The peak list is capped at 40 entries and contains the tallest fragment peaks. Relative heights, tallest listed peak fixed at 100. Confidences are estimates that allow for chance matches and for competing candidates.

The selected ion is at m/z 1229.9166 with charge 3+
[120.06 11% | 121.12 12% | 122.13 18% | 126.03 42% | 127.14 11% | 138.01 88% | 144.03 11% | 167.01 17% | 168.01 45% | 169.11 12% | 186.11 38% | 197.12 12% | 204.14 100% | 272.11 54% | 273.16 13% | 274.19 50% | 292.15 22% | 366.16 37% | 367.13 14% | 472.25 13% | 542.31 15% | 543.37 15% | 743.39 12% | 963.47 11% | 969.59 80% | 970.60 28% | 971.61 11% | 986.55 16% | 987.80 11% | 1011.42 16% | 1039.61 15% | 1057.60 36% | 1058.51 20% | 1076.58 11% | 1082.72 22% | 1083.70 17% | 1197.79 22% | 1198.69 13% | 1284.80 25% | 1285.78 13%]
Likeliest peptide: no confident match
Observed mass: 3686.728 Da

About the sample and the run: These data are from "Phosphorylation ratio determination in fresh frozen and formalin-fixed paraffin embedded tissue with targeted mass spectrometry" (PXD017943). Taxonomy: Homo sapiens. Sample conditions: material: formalin-fixed paraffin-embedded brain tissue; clinical group: normal brain. Recorded on Orbitrap Fusion Lumos. Expect fragment mass errors of up to 0.5 m/z.